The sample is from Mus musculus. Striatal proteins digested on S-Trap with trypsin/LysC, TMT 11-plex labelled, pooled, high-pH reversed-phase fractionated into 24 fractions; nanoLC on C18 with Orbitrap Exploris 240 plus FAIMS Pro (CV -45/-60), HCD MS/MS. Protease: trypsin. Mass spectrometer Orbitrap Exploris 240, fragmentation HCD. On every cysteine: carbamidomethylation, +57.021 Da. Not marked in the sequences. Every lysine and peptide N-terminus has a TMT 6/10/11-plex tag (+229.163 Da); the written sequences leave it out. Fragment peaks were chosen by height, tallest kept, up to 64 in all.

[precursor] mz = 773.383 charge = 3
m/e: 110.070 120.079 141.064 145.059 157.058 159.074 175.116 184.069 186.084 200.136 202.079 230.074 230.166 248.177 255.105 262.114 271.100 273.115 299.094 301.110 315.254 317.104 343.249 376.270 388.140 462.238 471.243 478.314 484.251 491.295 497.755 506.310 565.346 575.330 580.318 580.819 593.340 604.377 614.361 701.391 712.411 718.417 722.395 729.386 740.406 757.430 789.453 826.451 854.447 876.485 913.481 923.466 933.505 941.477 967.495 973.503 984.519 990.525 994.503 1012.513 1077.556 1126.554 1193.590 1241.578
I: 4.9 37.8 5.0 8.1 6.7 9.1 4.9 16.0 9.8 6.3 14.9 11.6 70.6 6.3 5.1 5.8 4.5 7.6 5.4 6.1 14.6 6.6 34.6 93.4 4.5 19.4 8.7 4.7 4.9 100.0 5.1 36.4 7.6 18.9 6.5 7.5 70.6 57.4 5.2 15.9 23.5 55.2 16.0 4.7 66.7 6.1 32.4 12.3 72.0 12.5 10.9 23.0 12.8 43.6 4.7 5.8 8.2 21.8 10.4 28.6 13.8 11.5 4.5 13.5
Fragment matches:
- 120.08: immonium F
- 141.06: SA-H2O internal
- 145.06: SG internal
- 159.07: SA internal
- 184.07: NS-H2O internal
- 186.08: AN internal
- 202.08: NS internal
- 230.07: ND internal
- 230.17: cleaved tag
- 255.11: NSA-H2O internal
- 262.11: FN internal
- 273.12: NSA internal
- 299.09: NDS-H2O internal
- 301.11: AND internal
- 315.25: a1
- 317.10: NDS internal
- 343.25: b1
- 376.27: y1
- 388.14: SAND internal
- 478.31: a2
- 491.30: y2
- 506.31: b2
- 565.35: a3
- 575.33: b3-H2O
- 593.34: b3
- 604.38: y3
- 701.39: y4-NH3
- 712.41: a4
- 718.42: y4
- 722.40: b4-H2O
- 740.41: b4
- 789.45: y5
- 826.45: a5
- 854.45: b5
- 876.49: y6
- 913.48: a6
- 923.47: b6-H2O
- 933.51: y7
- 941.48: b6
- 973.50: y8-NH3
- 984.52: a7
- 990.53: y8
- 994.50: b7-H2O
- 1012.51: b7
- 1077.56: y9
- 1126.55: b8
- 1241.58: b9
Best hit: IYSFNSANDSGGSANLDK
Certainty: 0.99
Not ruled out: n/a
Molecular formula: C94[13C]8H158N24[15N]2O35
Calculated mass: 2317.1592 Da
Bond coverage: 17 of 17
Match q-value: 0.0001
Measured neutral mass: 2317.127 Da